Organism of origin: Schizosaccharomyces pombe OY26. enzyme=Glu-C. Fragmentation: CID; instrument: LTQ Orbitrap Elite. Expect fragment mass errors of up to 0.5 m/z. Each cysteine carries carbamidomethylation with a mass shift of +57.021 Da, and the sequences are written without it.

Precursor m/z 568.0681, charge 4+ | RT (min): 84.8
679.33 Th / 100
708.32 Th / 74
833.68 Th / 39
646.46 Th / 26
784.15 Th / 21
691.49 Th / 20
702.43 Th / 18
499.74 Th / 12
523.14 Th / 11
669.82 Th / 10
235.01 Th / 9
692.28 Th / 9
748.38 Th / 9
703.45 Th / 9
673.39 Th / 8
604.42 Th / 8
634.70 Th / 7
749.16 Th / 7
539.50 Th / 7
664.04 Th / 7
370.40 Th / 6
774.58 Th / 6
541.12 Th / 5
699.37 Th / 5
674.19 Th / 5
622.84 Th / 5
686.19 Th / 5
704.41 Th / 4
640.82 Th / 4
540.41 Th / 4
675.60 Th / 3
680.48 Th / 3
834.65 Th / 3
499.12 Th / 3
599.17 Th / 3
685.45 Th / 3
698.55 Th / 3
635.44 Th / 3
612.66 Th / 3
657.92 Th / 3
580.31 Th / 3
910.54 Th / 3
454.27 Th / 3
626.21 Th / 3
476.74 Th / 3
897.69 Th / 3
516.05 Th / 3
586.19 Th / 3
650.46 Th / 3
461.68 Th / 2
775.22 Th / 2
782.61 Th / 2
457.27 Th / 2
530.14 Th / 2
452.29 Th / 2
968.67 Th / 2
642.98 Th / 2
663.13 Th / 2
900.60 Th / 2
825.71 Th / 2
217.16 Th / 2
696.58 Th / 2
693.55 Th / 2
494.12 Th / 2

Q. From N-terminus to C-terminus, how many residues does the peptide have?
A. Residue count: 21.

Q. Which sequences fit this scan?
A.
- VNEKKDRIVDALNAVKAAVSE [firm, 99%]

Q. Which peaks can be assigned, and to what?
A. b19+++ 679.33 | b20+++ 708.32 | b15++ 833.68 | b18+++ 646.46 | b14++ 784.15 | b12++ or y14-H2O++ 691.49 | b13+++ 499.74 | b14+++ 523.14 | y2 235.01 | b13++ 748.38 | y6 604.42 | y8 774.58 | y7-H2O 685.45 | b4-NH3 454.27 | b16++ 897.69 | b18++ 968.67

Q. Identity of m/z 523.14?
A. The peak at m/z 523.14 comes from b14+++, that is, the first 14 residues (VNEKKDRIVDALNA), charge 3+.

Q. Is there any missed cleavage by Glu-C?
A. Cleavage did not occur after E3; the total is 1.

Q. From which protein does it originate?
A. Heat shock protein 60, mitochondrial (hsp60, Q09864), residues 421 to 441.